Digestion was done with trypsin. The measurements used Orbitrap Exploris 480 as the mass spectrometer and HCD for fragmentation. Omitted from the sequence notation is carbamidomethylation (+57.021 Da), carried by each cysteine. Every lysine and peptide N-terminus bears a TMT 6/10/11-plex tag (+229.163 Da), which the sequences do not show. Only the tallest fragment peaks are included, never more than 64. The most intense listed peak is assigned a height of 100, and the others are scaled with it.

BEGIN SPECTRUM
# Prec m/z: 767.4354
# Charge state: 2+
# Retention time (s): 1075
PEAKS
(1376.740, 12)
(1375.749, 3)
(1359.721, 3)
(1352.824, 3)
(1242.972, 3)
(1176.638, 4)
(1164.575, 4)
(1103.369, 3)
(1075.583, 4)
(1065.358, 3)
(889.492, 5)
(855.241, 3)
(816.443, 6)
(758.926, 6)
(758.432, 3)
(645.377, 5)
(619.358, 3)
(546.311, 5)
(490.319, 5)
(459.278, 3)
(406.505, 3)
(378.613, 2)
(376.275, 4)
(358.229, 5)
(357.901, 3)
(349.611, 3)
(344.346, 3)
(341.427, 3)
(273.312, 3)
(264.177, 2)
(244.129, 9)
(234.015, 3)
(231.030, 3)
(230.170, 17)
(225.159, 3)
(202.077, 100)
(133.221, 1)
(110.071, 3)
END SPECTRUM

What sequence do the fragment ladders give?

Precursor record: m/z 767.4354 | charge 2+ | neutral mass 1532.856 Da.

The y series goes from the C-terminus, and its starting value is water plus a proton (19.018):
y1 376.275: +357.257 = K(+229.16)
y2 490.319: +114.044 = N
y3 619.358: +129.039 = E
y? 889.492: +270.134 = possibly N + R (order not shown)
y? 1075.583: +186.091 = possibly W, or S + V (order not shown)
y? 1176.638: +101.055 = T
Last y ion to MH+: 357.23 = Q with the terminal +229.16

Take a proton (1.007) as the start and read the b series from the N-terminus:
b1 358.229: +357.222 = Q with the terminal +229.16
b2 459.278: +101.049 = T
b3 546.311: +87.033 = S
b4 645.377: +99.066 = V
b6 816.443: +171.066 = possibly G + N (order not shown)

Joining the ladders at b 816.443 and y 619.358: 99.07 = V

The steps fix QTSV[gap 171.066]VENK, where a mass stands for residues that they leave open.

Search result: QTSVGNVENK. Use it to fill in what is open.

Gap 171.066 -> GN (171.064)
Its calculated mass is 1532.856 Da, and the precursor gives 1532.856.

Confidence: very strong
Ion assignments: intact tag 230.170, int(SVG) 244.129, b1 358.229, y1 376.275, b2 459.278, y2 490.319, b3 546.311, y3 619.358, b4 645.377, prec-H2O²⁺ 758.432, prec-NH3²⁺ 758.926, b6 816.443, y6 889.492, y8 1075.583, y9 1176.638